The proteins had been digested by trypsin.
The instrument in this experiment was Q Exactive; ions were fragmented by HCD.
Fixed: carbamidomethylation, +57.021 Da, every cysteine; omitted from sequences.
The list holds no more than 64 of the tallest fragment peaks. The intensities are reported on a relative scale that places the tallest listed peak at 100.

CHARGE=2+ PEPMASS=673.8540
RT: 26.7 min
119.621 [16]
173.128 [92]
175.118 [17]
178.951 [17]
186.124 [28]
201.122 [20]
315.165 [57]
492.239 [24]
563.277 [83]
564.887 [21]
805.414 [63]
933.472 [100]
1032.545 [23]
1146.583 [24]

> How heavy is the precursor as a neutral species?
1345.693 Da, from (m/z − 1.00728) × 2.

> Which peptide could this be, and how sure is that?
SLNVQK[+114.0429]ASTER (high)

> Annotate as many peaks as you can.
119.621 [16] [n/a]
173.128 [92] [a2]
175.118 [17] [y1]
178.951 [17] [n/a]
186.124 [28] [n/a]
201.122 [20] [b2]
315.165 [57] [b3]
492.239 [24] [y4]
563.277 [83] [y5]
564.887 [21] [n/a]
805.414 [63] [y6]
933.472 [100] [y7]
1032.545 [23] [y8]
1146.583 [24] [y9]